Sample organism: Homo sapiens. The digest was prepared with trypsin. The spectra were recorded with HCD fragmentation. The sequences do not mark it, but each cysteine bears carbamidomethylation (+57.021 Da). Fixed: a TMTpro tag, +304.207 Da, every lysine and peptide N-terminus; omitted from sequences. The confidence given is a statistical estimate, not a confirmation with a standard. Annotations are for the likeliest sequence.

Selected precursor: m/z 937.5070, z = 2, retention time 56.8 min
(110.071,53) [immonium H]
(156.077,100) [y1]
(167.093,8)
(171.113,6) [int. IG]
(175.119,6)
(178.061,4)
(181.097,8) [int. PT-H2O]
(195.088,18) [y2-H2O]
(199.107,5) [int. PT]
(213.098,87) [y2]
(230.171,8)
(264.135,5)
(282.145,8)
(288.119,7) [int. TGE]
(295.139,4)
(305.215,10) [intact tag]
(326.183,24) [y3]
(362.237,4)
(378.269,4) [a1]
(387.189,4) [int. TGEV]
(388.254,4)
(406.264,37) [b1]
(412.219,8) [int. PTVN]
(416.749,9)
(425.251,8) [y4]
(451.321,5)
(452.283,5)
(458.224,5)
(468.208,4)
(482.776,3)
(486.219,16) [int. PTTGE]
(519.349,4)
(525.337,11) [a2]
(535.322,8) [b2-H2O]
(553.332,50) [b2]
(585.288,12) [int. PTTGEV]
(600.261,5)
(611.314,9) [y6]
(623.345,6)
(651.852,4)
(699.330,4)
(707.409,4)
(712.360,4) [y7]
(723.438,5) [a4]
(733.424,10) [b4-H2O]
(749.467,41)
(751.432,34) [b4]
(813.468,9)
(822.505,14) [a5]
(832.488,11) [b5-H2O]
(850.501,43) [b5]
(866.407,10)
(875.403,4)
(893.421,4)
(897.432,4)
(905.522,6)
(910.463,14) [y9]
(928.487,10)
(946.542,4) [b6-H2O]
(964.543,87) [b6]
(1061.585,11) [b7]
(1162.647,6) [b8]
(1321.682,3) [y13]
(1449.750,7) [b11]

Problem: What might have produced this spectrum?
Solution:
#1 TFPTVNPTTGEVIGH | firm

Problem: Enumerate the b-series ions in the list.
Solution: b1, b2, b4, b5, b6, b7, b8 and b11.

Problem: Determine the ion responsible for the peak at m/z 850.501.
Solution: The peak at m/z 850.501 belongs to b5, i.e. the first 5 residues (TFPTV), charge 1+.

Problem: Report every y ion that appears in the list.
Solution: y1, y2, y3, y4, y6, y7, y9 and y13.